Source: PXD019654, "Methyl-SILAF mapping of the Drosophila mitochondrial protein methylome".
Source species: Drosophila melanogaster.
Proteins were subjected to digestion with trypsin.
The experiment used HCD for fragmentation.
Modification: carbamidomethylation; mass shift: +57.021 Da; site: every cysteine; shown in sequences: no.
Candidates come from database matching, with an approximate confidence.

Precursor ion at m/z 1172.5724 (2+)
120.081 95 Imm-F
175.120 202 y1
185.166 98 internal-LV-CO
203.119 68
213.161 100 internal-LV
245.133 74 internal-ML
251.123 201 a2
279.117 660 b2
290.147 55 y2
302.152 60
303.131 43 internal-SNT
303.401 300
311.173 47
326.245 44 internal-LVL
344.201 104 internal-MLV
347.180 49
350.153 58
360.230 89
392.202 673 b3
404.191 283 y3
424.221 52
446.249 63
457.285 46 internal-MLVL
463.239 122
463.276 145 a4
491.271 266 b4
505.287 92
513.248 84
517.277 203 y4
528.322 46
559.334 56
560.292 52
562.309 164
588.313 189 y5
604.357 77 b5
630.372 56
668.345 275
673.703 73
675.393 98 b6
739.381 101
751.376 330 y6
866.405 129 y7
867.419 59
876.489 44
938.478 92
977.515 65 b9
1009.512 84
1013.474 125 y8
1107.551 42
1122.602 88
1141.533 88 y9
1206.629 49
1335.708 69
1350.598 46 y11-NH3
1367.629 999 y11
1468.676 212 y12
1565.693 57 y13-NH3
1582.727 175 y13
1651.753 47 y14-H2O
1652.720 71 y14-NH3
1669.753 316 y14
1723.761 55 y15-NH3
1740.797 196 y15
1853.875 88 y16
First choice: FMLVLASNTPEQFDYAINDR
Assignment confidence: 0.99
Theoretical neutral mass: 2343.1205 Da
Mass error: +4.1 ppm
Explained intensity: 73%
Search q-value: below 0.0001
From protein: ATPase family AAA domain-containing protein 3A homolog (bor, Q9VEX6)